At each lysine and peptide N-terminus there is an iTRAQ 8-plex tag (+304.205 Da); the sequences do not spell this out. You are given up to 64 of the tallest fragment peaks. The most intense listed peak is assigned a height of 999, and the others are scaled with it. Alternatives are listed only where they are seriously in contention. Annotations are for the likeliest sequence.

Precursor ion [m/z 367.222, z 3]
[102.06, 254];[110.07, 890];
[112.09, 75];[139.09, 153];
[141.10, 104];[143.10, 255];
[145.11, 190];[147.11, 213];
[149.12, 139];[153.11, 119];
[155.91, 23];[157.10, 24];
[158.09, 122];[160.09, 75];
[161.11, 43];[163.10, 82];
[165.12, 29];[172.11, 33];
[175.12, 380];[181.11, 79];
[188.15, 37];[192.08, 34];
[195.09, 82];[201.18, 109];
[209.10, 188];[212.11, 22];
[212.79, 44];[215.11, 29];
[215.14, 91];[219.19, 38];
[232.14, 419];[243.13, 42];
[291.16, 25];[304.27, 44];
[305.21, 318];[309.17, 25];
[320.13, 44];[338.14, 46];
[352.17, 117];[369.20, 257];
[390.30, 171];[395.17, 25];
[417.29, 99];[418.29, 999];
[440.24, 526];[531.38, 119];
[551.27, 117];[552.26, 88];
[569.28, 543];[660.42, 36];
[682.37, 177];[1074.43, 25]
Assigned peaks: 175.12 -> y1 +R | 232.14 -> y2 +G | 369.20 -> y3 +H | 440.24 -> y4 +A | 569.28 -> y5 +E | 682.37 -> y6 +I | 418.29 -> b1 +I | 531.38 -> b2 +I | 660.42 -> b3 +E | 158.09 -> y1-NH3 | 215.11 -> y2-NH3 | 352.17 -> y3-NH3 | 551.27 -> y5-H2O | 390.30 -> a1 | 181.11 -> int AH-CO | 195.09 -> int HG | 209.10 -> int AH | 215.14 -> int IE-CO | 243.13 -> int IE | 320.13 -> int EAH-H2O | 338.14 -> int EAH | 395.17 -> int EAHG | 102.06 -> imm E | 110.07 -> imm H | 112.09 -> imm R-NH3 | 305.21 -> intact tag
Proposed sequence: IIEAHGR - near certain
Mods: only the fixed ones | Chemical formula: C41[13C]7H82N15[15N]O13 | Bonds covered: 6 of 6 | From protein: Dihydropyrimidinase-related protein 2 (A0A3Q1EW07) | Position in protein: 58-64 | Organism: Acanthochromis polyacanthus | Order taken from the database: none

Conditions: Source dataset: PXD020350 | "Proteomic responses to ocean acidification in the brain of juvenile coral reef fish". Sample: Acanthochromis polyacanthus. The protein sample was treated with trypsin for digestion. Instrument: Q Exactive HF.